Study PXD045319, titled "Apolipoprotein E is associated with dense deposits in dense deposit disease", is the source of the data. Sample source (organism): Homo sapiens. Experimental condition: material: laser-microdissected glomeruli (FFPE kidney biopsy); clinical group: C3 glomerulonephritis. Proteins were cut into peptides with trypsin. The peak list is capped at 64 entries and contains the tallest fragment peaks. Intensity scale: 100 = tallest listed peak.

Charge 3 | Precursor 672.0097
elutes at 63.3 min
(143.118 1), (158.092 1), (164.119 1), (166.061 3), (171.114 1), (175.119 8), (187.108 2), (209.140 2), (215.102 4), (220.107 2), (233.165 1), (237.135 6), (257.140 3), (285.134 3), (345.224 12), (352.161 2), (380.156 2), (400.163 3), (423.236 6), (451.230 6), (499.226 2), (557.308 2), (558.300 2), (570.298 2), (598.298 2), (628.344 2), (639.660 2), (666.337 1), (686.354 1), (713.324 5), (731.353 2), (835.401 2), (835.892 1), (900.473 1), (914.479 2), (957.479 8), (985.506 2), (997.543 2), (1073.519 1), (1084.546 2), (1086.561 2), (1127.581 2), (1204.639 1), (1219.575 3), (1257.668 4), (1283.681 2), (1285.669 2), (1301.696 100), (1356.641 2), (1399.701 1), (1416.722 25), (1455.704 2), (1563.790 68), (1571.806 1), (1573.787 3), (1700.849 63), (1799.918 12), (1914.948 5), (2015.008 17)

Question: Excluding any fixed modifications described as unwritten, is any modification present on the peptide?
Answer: Modifications to report: none.

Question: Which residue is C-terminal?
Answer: R, arginine.

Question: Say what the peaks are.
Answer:
175.119  y1
345.224  y3
557.308  y5
628.344  y6
1204.639  y11
1301.696  y12
1416.722  y13
1563.790  y14
1700.849  y15
1799.918  y16
1914.948  y17
215.102  b2
451.230  b4
598.298  b5
713.324  b6
835.401  b15++
158.092  y1-NH3
914.479  y8-NH3
1086.561  y10-NH3
1283.681  y12-H2O
1399.701  y13-NH3
187.108  a2
423.236  a4
666.337  p-NH3+++
143.118  internal VA-CO
171.114  internal VA
209.140  internal VH-CO
237.135  internal VH
257.140  internal HF-CO
285.134  internal HF
352.161  internal DVH
400.163  internal HFD
499.226  internal DVHF

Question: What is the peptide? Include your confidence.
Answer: VDVHFDPTTAFRAPDVAR, probability 99%

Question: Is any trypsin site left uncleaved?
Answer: 1; cleavage was missed after R12.

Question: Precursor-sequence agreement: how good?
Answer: Expected m/z 672.0096; deviation +0.2 ppm.